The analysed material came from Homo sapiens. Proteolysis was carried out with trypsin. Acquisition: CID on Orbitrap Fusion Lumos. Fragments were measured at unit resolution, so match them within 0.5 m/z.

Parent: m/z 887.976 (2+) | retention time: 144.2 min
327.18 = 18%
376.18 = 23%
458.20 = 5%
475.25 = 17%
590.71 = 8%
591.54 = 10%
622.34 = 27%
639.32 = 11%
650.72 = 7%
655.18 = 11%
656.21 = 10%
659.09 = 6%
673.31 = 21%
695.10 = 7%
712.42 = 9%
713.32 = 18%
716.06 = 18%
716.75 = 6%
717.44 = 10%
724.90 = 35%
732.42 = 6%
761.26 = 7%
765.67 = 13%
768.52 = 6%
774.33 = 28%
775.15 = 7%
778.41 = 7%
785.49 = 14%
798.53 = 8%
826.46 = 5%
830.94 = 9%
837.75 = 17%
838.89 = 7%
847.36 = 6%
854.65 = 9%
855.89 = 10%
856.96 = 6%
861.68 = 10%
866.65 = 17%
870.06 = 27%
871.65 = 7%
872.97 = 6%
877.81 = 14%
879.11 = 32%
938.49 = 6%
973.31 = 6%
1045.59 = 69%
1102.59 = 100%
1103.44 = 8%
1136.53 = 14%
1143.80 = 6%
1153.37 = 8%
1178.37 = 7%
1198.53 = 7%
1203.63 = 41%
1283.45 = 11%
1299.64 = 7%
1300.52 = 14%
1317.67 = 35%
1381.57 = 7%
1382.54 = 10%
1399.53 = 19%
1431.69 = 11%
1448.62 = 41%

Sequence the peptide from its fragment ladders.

The precursor is at m/z 887.976, its charge is 2+, and its neutral mass is 1773.937 Da.

y ladder from the C-terminus, baseline water + proton = 19.018:
y1 376.18: +357.16 = K(+229.16)
y2 475.25: +99.07 = V
y3 622.34: +147.09 = F
y4 785.49: +163.15 = Y
y6 1045.59: +260.10 = perhaps E + M, or F + L/I, or L/I + M(+15.99), or P + Y (order unknown)
y7 1102.59: +57.00 = G
y8 1203.63: +101.04 = T
y9 1317.67: +114.04 = N
y10 1448.62: +130.95 = M
From the last y ion to the intact peptide (MH+): 326.32 = maybe Y + Y

b series read N-terminus first; origin at a proton (1.007):
b? 327.18: +326.17 = maybe Y + Y
b? 458.20: +131.02 = M
b? 673.31: +215.11 = perhaps N + T, or Q + S (order unknown)
b? 1153.37: +480.06 = a gap (residues unknown)
b? 1300.52: +147.15 = F
b? 1399.53: +99.01 = V
Last b ion to whole peptide (MH+, less water): 357.40 = K(+229.16)

Putting the steps together: [326.17]MNTG[260.10]YFVK[+229.1629]. This is not a full sequence.

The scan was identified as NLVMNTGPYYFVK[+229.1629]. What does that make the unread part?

326.17 Da is NLV, whose residues add up to 326.195.
260.10 Da is PY, whose residues add up to 260.116.
Calculated mass 1773.933 Da; observed 1773.937 Da.

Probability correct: 99%
Fragment matches:
327.18 b3
376.18 y1
458.20 b4
475.25 y2
622.34 y3
673.31 b6
713.32 b7-NH3
724.90 y10^2
768.52 y4-NH3
774.33 y11^2
785.49 y4
830.94 y12^2
879.11 prec-H2O^2
973.31 b9-NH3
1045.59 y6
1102.59 y7
1103.44 y7 isotope
1136.53 b10-NH3
1153.37 b10
1203.63 y8
1283.45 b11-NH3
1299.64 y9-H2O
1300.52 b11
1317.67 y9
1381.57 b12-H2O
1382.54 b12-NH3
1399.53 b12
1431.69 y10-NH3
1448.62 y10